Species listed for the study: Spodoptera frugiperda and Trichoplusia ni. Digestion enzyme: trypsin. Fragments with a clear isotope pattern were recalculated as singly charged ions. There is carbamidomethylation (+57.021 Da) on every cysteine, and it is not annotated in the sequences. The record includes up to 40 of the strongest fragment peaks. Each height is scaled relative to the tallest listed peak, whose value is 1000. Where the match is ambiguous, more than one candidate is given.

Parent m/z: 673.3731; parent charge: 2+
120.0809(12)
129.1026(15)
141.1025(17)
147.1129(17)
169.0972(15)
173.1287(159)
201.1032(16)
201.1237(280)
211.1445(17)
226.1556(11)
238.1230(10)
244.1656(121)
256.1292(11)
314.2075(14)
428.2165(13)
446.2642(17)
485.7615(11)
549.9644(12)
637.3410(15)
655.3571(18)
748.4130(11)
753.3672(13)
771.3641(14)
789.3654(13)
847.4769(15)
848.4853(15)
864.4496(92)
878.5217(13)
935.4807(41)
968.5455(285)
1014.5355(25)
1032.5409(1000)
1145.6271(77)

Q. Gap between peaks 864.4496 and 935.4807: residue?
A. For a gap of 71.0311, the match is alanine (A), with residue mass 71.0371.

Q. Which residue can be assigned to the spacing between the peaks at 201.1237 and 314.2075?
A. Peak-to-peak difference 113.0838; matches leucine or isoleucine (L/I), residue mass 113.0841.

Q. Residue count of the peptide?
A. 13 residues long.

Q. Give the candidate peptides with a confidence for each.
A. SLLPASM(+15.99)LATTPK
Estimated probability: 99%

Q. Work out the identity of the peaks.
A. 1032.5409 y10, 968.5455 y10-CH4SO, 201.1237 b2, 173.1287 a2, 244.1656 y2, 864.4496 y8, 1145.6271 y11, 935.4807 y9, 1014.5355 y10-H2O, 141.1025 internal PA-CO, 446.2642 y4, 147.1129 y1, 211.1445 internal LP, 129.1026 y1-H2O, 169.0972 internal PA, 314.2075 b3, 256.1292 internal PAS, 226.1556 y2-H2O